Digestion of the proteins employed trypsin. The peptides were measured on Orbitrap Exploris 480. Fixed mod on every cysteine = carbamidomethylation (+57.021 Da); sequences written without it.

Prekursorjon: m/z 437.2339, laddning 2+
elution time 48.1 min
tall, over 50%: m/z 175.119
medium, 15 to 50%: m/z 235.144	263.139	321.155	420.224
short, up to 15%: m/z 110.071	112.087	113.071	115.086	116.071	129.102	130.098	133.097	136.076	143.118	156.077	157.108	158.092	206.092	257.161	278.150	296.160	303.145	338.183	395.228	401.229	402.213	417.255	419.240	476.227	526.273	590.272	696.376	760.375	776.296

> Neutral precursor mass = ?
It comes to 872.453 Da, via (m/z − 1.00728) × 2.

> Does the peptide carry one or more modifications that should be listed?
Yes, this peptide carries oxidation on M6.

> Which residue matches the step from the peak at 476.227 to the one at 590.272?
The interval measures 114.045 and matches asparagine (N), residue mass 114.043.

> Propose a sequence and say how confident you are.
LGINGM(+15.99)PR - 95%

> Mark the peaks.
imm(R-NH3) = 112.087, a2 = 143.118, y1-H2O = 157.108, y1-NH3 = 158.092, y1 = 175.119, y4 = 476.227, y5-CH4SO = 526.273, y5 = 590.272, y7-CH4SO = 696.376, y7 = 760.375